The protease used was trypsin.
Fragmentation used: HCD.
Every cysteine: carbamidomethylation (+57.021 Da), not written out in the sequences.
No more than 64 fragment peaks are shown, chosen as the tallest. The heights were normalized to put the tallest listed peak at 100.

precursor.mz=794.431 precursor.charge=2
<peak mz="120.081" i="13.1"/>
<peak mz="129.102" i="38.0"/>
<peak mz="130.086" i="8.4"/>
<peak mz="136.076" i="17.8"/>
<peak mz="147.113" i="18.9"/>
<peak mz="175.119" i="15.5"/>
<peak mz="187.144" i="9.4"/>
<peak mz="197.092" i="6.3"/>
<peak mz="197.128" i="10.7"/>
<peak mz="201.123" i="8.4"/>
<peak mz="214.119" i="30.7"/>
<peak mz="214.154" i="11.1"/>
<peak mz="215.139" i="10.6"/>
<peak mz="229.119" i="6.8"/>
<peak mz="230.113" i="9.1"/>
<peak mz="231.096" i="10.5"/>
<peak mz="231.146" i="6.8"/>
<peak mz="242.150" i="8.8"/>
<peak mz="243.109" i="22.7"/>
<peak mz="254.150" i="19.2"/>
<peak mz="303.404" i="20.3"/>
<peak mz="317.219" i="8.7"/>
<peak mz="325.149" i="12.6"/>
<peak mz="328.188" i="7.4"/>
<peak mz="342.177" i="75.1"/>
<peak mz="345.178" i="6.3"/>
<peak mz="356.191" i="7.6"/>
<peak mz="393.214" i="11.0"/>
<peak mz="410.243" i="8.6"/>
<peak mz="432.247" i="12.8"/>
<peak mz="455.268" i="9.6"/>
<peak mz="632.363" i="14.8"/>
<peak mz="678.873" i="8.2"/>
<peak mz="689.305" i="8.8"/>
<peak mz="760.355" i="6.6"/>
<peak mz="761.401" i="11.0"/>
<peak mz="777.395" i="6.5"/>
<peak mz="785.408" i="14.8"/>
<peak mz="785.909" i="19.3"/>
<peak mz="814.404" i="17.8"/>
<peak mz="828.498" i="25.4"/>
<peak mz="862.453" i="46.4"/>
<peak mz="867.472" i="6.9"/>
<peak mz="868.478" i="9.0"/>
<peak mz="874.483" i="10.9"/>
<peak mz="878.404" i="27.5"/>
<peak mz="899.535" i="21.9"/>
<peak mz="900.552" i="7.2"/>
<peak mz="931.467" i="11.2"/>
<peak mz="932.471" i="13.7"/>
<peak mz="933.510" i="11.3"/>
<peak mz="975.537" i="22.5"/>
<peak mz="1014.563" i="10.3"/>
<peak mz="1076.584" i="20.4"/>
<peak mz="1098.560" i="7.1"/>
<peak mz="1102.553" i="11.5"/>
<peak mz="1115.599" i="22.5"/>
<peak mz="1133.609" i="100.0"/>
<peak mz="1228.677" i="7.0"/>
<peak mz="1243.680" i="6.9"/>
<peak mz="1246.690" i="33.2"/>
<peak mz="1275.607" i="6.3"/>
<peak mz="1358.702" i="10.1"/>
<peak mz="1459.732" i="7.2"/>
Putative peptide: VNQIGTITESIDAVK
Estimated confidence: high, 99%
Other candidates: none
Elemental formula: C68H118N18O25
Order not fixed by the main ion series: V1-N2, S10-I11, A13-V14
Peak labels: 147.113 y1, 317.219 y3, 432.247 y4, 632.363 y6, 761.401 y7, 862.453 y8, 975.537 y9, 1076.584 y10, 1133.609 y11, 1246.690 y12, 214.119 b2, 342.177 b3, 129.102 y1-H2O, 130.086 y1-NH3, 1115.599 y11-H2O, 1228.677 y12-H2O, 678.873 y13-H2O(2+), 197.092 b2-NH3, 325.149 b3-NH3, 187.144 int TI-CO, 197.128 int TI-H2O, 201.123 int SI, 214.154 int QI-CO, 215.139 int TI, 229.119 int ID, 231.096 int TE, 242.150 int QI, 243.109 int NQ, 356.191 int NQI